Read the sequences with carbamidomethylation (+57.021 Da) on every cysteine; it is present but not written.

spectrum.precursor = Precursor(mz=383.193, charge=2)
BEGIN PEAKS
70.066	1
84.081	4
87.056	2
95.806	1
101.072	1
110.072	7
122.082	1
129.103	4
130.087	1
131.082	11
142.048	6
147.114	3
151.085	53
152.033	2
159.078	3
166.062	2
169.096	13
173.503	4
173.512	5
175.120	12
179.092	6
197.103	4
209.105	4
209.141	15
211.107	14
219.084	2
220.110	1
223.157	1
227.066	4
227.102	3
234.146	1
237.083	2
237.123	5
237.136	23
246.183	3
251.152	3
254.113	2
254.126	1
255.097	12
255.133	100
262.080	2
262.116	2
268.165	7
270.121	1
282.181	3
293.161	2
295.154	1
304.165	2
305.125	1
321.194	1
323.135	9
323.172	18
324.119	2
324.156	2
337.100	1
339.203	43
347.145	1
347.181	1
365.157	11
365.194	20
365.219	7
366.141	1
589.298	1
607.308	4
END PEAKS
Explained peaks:
147.114,y1 +K
234.146,y2 +S
607.308,y6
159.078,b2 +SA
129.103,y1-H2O
130.087,y1-NH3
589.298,y6-H2O
295.154,y6-H2O++
131.082,a2
84.081,immonium K-NH3
101.072,immonium Q
Possible sequences:
1) SAGTQSSK (0.90)
Formula: C29H52N10O14; Calculated mass: 764.3664 Da; Backbone bonds with an ion: 3 of 7; From protein: Large ribosomal subunit protein eL24A (RPL24A, P04449); Residues: 130-137

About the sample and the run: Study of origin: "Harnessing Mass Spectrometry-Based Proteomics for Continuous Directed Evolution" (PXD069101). Taxon: Saccharomyces cerevisiae. Experimental condition: method: nano C18 LC, Orbitrap Fusion DDA, label-free. Digestion was done with trypsin. Fragmented using HCD.